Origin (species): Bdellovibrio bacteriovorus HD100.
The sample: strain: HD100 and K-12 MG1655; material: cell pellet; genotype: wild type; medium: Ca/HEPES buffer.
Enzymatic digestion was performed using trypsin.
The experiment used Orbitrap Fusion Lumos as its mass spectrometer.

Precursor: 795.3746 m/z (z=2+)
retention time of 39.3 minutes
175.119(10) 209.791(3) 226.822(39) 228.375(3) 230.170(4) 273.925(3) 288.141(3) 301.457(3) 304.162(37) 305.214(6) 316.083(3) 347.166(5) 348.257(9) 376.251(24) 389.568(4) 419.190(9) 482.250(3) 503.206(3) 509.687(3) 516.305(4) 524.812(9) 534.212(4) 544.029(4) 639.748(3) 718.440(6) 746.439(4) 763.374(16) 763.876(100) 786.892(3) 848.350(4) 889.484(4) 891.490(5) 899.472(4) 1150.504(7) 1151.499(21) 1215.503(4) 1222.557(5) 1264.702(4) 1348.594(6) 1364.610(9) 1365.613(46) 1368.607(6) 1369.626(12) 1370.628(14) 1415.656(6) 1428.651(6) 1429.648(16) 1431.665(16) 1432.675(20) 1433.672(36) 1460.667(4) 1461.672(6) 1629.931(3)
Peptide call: [+304.2071]-APSSVM[+15.9949]YDDER [near certain]
Modified residues: a TMTpro tag on the N-terminus and oxidation on M6
Formula: C60[13C]7H105N15[15N]2O25S
Calculated monoisotopic mass: 1588.7364 Da
Error: -1.1 ppm
Explained intensity: 22%
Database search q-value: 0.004
Source protein: PLD phosphodiesterase domain-containing protein (Bd1257, Q6MNJ6)
Location: 24-34
Observed mass: 1588.735 Da
Ion assignments: 175.119: y1, 304.162: y2, 305.214: whole tag, 348.257: a1, 376.251: b1, 419.190: y3, 534.212: y4, 718.440: a5, 746.439: b5, 763.374: p-CH4SO^2+, 1150.504: y10-CH4SO